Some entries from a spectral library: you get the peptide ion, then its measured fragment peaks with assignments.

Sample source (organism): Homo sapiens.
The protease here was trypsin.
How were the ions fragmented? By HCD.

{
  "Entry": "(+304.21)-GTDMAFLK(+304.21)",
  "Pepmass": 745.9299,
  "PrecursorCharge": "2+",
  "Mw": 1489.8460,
  "peak_mz": [110.071, 120.081, 230.171, 232.177, 233.180, 305.215, 362.237, 388.289, 451.320, 463.283, 548.372, 564.404, 578.311, 675.418, 681.356, 709.351, 711.472, 752.395, 780.388, 782.508, 899.460, 913.550, 927.456, 1012.547, 1028.589, 1040.540, 1058.551, 1129.628, 1186.646, 1258.680, 1261.692, 1312.701, 1316.709, 1318.722, 1328.729, 1329.719, 1330.716, 1333.726, 1334.729, 1335.732],
  "y": [10.7, 14.5, 35.2, 10.1, 19.0, 26.5, 16.1, 8.1, 76.6, 9.5, 5.7, 48.1, 100.0, 19.6, 6.3, 52.1, 47.7, 15.7, 92.7, 25.4, 27.4, 34.2, 84.6, 8.0, 7.7, 44.1, 7.4, 5.6, 12.8, 6.3, 8.8, 8.2, 5.7, 6.2, 16.6, 54.6, 69.0, 37.4, 39.4, 48.0],
  "assignment": ["", "imm(F)", "", "", "", "tag ion", "b1", "", "y1", "b2", "", "y2", "b3", "", "a4", "b4", "y3", "a5", "b5", "y4", "a6", "y5", "b6", "a7", "", "b7", "", "y7", "", "", "", "", "", "", "", "", "", "", "", ""]
}
Confidence: 99%

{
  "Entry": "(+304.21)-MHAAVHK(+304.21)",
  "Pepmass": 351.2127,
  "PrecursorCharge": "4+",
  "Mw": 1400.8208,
  "peak_mz": [110.071, 120.081, 122.071, 156.076, 166.061, 175.118, 207.644, 209.103, 213.644, 223.155, 227.756, 230.172, 240.097, 251.150, 273.163, 280.140, 286.659, 287.161, 294.694, 305.215, 322.242, 322.680, 344.201, 348.257, 358.198, 369.262, 379.208, 388.290, 408.261, 415.264, 427.242, 428.242, 436.256, 450.318, 451.321, 564.406, 573.316, 588.377, 598.389, 715.392],
  "y": [100.0, 2.8, 29.4, 3.5, 3.6, 2.4, 2.6, 4.9, 5.8, 2.6, 2.1, 3.2, 2.4, 3.3, 4.9, 2.2, 1.7, 19.0, 22.0, 31.9, 2.6, 15.4, 2.2, 6.3, 13.1, 1.9, 3.2, 5.1, 6.7, 2.5, 2.2, 2.4, 19.3, 2.0, 31.2, 1.8, 3.6, 4.7, 7.7, 1.8],
  "assignment": ["imm(H)", "", "", "", "", "", "", "internal HA", "", "", "", "", "", "", "", "internal HAA", "", "b2++", "y2++", "tag ion", "", "b3++", "", "", "b4++", "", "internal HAAV", "", "a1", "y5++", "", "", "b1", "", "y1", "", "b2", "y2", "", "b4"]
}
Confidence: 99%